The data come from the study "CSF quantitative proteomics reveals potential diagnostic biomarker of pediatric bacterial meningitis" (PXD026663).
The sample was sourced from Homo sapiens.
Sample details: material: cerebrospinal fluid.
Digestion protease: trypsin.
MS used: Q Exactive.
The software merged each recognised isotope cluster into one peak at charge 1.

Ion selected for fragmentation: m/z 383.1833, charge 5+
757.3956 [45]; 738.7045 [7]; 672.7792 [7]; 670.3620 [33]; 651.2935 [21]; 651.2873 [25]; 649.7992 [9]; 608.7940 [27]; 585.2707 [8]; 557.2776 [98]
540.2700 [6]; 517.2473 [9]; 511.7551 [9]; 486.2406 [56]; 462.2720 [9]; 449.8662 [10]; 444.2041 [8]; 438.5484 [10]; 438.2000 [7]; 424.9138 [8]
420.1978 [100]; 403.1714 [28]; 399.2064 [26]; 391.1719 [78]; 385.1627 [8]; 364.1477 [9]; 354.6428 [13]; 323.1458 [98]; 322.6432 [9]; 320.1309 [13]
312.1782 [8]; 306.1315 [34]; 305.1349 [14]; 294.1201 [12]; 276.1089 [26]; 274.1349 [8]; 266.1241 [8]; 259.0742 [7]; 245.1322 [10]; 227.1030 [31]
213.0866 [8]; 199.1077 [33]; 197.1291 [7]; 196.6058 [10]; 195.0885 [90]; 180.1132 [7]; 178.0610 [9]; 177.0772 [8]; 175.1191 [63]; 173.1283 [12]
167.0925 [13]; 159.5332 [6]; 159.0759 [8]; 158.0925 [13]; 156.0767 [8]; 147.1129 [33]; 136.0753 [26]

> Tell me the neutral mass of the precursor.
1910.880 Da, found by subtracting 1.00728 from the m/z and multiplying the difference by 5.

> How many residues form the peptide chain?
The peptide has 18 residues.

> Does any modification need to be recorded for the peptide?
Yes, it carries oxidation on M8.

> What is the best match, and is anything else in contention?
GHQPPPEM[Oxidation]AGHSLASSHR, probability 99%

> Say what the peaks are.
158.0925 → y1-NH3
159.0759 → internal-AS
167.0925 → a2
175.1191 → y1
177.0772 → b2-H2O
195.0885 → b2
199.1077 → internal-PE-CO
227.1030 → internal-PE
266.1241 → internal-HQ
305.1349 → b3-H2O
312.1782 → y2
323.1458 → b3
399.2064 → y3
403.1714 → b4-NH3
420.1978 → b4
486.2406 → y4
511.7551 → y10++
517.2473 → b5
557.2776 → y5
585.2707 → y11++
649.7992 → y12++
670.3620 → y6
757.3956 → y7

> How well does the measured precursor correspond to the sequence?
Calculated m/z 383.1834 implies an error of -0.2 ppm.